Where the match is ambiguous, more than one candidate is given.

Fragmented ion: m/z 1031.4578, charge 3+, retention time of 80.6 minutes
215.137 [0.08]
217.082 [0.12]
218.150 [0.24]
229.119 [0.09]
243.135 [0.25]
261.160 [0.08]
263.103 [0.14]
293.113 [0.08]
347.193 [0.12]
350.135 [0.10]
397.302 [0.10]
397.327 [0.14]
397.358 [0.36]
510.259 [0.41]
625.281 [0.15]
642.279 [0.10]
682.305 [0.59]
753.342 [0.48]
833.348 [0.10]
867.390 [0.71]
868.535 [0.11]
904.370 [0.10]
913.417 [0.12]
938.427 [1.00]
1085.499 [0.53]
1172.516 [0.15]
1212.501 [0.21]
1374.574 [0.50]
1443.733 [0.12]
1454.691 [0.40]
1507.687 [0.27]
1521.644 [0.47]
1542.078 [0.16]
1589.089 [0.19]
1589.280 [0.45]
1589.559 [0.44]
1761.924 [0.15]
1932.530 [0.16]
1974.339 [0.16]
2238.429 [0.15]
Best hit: ITTSEDGEFSYLEVFDSSFANAGDYEAK
How sure: 0.99
Elemental formula: C137H194N30O52; Intensity explained: 64%; Bond coverage: 14 of 27; Order not shown by the fragments: I1-T2, T3-E8, F9-V14, D16-S17, A27-K28
Ion assignments:
- b2, 215.137
- internal SE, 217.082
- y2, 218.150
- internal EV, 229.119
- internal LE, 243.135
- internal FD, 263.103
- internal YE, 293.113
- y3, 347.193
- internal FDS, 350.135
- y4, 510.259
- y5, 625.281
- y6, 682.305
- y7, 753.342
- b8, 833.348
- y8, 867.390
- y9, 938.427
- y10, 1085.499
- y11, 1172.516
- b11-18, 1212.501
- y13, 1374.574
- y14, 1521.644

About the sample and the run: The sample was prepared from Schistosoma mansoni. The sample: material: esophageal fragment; time: adult, 45 days after mouse infection. The digestion used trypsin.